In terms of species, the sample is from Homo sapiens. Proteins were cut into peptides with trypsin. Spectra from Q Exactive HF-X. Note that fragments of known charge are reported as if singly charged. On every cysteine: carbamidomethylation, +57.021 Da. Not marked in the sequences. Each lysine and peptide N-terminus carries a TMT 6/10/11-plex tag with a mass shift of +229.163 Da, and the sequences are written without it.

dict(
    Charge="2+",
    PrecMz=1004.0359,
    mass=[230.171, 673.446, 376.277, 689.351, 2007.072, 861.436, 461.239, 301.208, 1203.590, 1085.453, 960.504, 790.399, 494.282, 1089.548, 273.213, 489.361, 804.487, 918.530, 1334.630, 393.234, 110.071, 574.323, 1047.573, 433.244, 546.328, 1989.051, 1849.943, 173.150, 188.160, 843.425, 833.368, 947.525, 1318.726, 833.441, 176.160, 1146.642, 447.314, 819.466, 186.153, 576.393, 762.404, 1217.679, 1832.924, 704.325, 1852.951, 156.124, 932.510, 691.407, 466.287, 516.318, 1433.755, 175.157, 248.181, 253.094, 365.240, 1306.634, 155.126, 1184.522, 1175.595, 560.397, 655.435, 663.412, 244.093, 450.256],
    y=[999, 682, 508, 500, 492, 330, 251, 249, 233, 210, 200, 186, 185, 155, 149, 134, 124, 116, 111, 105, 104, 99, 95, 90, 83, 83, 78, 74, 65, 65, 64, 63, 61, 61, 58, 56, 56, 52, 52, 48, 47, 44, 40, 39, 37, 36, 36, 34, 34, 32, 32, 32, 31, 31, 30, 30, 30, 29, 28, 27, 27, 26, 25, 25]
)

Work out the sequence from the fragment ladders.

The precursor ion at m/z 1004.0359 carries charge 2+, so its neutral mass is 2006.057 Da.

y fragments, read from the C-terminus, starting with one water and one proton (19.018):
y1 376.277: +357.259 = K(+229.16)
y2 489.361: +113.084 = L/I
y3 576.393: +87.032 = S
y4 673.446: +97.053 = P
y5 804.487: +131.041 = M
y6 918.530: +114.043 = N
y7 1047.573: +129.043 = E
y8 1146.642: +99.069 = V
y9 1217.679: +71.037 = A
y10 1318.726: +101.047 = T
y11 1433.755: +115.029 = D
The gap from the last y ion to the whole peptide (MH+) is 573.31, which corresponds to an open gap

b-ion ladder, read starting at the N-terminus, from a single proton (1.007):
b1 301.208: +300.201 = A with the terminal +229.16
b2 461.239: +160.031 = C(+57.02)
b3 574.323: +113.084 = L/I
b4 689.351: +115.028 = D
b5 790.399: +101.048 = T
b6 861.436: +71.037 = A
b7 960.504: +99.068 = V
b8 1089.548: +129.044 = E
b9 1203.590: +114.042 = N
b10 1334.630: +131.040 = M

So the match is ACLDTAVENMPSLK, and its mass works out to 2006.058 Da. Telling L from I takes more than these masses.

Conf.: 99%
Annotated peaks: whole tag at 230.171; internal EN at 244.093; a1 at 273.213; b1 at 301.208; y1 at 376.277; a2 at 433.244; b2 at 461.239; y2 at 489.361; a3 at 546.328; b3 at 574.323; y3 at 576.393; y4-18 at 655.435; y4 at 673.446; b4 at 689.351; a5 at 762.404; b5 at 790.399; y5 at 804.487; a6 at 833.441; b6-18 at 843.425; b6 at 861.436; y6 at 918.530; a7 at 932.510; b7 at 960.504; y7 at 1047.573; b8 at 1089.548; y8 at 1146.642; a9 at 1175.595; b9 at 1203.590; y9 at 1217.679; a10 at 1306.634; y10 at 1318.726; b10 at 1334.630; y11 at 1433.755; precursor at 2007.072